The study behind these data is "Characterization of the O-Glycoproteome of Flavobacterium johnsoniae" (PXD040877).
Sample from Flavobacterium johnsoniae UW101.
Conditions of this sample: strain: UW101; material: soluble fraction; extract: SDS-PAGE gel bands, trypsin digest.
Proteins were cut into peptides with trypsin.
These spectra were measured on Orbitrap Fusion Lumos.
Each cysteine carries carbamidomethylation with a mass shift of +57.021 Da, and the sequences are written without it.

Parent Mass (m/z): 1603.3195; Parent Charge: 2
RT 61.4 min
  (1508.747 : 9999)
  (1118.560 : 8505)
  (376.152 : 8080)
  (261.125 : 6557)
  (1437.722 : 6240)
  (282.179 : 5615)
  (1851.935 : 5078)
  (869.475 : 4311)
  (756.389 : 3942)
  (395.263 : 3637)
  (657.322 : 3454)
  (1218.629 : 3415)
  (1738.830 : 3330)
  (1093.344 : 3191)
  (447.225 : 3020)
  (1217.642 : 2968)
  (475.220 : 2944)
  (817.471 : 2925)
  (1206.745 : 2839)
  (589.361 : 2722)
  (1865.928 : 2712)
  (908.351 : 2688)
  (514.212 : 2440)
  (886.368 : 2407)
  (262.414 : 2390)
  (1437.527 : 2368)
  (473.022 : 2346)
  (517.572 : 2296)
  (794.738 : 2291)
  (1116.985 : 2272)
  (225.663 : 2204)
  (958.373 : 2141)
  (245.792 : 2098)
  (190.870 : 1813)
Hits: {"M[Oxidation]LDVPLAIVDATVLTEAGYVGEDVESILTR": "90%"}
Modified residues: oxidation on M1
Elemental formula: C141H233N33O49S
Calculated mass: 3204.6476 Da
Cleavages seen: 13 of 29
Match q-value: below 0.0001
From protein: ATP-dependent Clp protease ATP-binding subunit ClpX (clpX, A5FJ88)
Order taken from the database: M1-L2, P5-A7, V9-V13, T15-E16, G18-Y19, G21-D23, V24-E25, S26-R30
Fragment annotation: 1508.747 (y14); 1118.560 (y10); 376.152 (b3); 261.125 (b2); 1437.722 (y13); 282.179 (int. PLA); 1851.935 (y17); 869.475 (b8); 756.389 (b7); 395.263 (int. PLAI); 1738.830 (y16); 447.225 (a4); 1217.642 (y11); 475.220 (b4); 817.471 (y7); 589.361 (y5)